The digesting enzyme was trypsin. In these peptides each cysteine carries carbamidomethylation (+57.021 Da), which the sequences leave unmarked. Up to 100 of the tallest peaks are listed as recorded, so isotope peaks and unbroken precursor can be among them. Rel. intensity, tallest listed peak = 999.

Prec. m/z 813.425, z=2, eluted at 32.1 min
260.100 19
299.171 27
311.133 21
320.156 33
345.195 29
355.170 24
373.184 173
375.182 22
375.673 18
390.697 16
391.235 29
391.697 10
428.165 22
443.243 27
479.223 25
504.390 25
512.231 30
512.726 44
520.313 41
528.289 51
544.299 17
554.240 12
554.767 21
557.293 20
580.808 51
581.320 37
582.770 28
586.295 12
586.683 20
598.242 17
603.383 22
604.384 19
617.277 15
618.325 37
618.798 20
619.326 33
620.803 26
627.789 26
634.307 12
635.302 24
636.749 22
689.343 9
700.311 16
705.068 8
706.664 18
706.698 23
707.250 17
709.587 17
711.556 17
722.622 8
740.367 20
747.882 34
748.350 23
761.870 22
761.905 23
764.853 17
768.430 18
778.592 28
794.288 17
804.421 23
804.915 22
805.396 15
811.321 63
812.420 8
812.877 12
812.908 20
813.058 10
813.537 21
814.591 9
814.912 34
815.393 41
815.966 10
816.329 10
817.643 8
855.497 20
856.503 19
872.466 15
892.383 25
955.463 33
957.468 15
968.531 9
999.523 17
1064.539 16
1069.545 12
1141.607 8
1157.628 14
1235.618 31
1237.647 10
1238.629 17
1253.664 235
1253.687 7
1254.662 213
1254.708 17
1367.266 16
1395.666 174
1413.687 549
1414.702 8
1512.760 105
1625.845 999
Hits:
#1 LVCPTSNNHVLMLK (95%)
Theoretical neutral mass: 1624.8429 Da
Intensity explained: 63%
Annotated peaks: [(391.235, "y3"), (603.383, "y5"), (968.531, "y8"), (528.289, "y9 2+"), (1253.664, "y11"), (1413.687, "y12"), (1512.760, "y13"), (373.184, "b3"), (512.231, "b9 2+"), (1235.618, "b11"), (618.325, "b11 2+"), (740.367, "b13 2+"), (1395.666, "y12-H2O"), (747.882, "y13-H2O 2+"), (345.195, "a3"), (804.421, "parent-H2O 2+"), (1625.845, "parent"), (804.915, "parent-H2O 2+ 13C"), (1254.662, "y11 13C"), (1414.702, "y12 13C")]